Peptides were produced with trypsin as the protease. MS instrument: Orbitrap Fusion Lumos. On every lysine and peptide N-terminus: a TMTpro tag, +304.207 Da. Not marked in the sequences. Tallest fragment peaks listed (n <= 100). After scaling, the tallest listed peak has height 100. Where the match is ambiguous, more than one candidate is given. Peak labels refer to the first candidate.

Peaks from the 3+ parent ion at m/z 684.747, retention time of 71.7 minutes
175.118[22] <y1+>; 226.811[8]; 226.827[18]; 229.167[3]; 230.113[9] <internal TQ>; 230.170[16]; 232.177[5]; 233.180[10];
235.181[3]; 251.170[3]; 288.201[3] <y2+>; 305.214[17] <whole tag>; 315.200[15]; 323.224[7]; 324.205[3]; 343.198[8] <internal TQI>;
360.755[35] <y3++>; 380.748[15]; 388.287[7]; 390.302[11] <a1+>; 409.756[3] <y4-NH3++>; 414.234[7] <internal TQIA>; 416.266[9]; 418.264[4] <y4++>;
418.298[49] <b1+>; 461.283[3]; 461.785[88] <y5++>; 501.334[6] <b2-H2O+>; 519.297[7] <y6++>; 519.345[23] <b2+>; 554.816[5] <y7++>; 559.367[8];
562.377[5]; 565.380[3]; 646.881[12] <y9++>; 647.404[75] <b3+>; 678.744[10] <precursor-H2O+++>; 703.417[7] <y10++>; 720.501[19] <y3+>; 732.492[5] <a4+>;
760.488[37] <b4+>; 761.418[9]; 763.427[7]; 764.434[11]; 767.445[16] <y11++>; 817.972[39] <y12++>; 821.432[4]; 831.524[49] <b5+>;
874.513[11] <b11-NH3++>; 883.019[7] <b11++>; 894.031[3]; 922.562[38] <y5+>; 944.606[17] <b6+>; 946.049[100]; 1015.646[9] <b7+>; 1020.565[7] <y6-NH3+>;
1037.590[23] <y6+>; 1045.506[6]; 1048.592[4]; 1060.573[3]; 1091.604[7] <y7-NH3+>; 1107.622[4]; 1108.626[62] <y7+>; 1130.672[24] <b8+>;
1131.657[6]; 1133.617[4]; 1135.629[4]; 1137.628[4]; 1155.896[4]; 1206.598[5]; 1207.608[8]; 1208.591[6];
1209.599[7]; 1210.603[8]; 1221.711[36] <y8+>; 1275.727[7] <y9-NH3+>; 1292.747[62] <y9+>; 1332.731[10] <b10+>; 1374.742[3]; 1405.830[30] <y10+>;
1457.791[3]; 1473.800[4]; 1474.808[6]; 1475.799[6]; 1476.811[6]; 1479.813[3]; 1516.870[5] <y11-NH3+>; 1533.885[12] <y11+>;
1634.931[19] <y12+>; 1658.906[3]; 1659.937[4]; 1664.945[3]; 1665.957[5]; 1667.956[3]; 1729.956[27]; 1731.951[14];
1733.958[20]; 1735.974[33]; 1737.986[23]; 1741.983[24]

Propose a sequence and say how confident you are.
LTQIAIADSDKLR, probability 99%